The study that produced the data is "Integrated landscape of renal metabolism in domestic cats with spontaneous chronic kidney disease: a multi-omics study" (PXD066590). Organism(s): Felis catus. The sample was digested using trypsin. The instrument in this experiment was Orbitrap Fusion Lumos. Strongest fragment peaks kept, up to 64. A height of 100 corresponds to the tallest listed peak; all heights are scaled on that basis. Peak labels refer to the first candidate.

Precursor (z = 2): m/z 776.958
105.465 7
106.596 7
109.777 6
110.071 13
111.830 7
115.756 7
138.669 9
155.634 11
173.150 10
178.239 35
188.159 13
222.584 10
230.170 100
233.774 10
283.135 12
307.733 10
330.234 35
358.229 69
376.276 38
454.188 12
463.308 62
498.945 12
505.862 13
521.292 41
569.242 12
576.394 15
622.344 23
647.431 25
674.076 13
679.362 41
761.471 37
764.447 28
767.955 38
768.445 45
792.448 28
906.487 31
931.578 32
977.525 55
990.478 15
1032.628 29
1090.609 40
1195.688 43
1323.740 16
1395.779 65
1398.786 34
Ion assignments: 230.170: whole tag, 330.234: a1, 358.229: b1, 376.276: y1, 463.308: y2, 521.292: b2, 576.394: y3, 622.344: b3, 647.431: y4, 679.362: b4, 761.471: y5, 764.447: a5, 767.955: precursor-18^2, 768.445: precursor-17^2, 792.448: b5, 906.487: b6, 931.578: y7, 977.525: b7, 1032.628: y8, 1090.609: b8, 1195.688: y9
Leading candidate: [TMT6plex]-QYTGINAISK[TMT6plex]
How sure: 99%
Modified residues: a TMT 6/10/11-plex tag on the N-terminus and a TMT 6/10/11-plex tag on K10
Chemical formula: C64[13C]8H119N15[15N]2O20
Theoretical neutral mass: 1551.9026 Da
Intensity explained: 70%
Bond coverage: 9 of 9
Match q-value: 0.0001
Species: Felis catus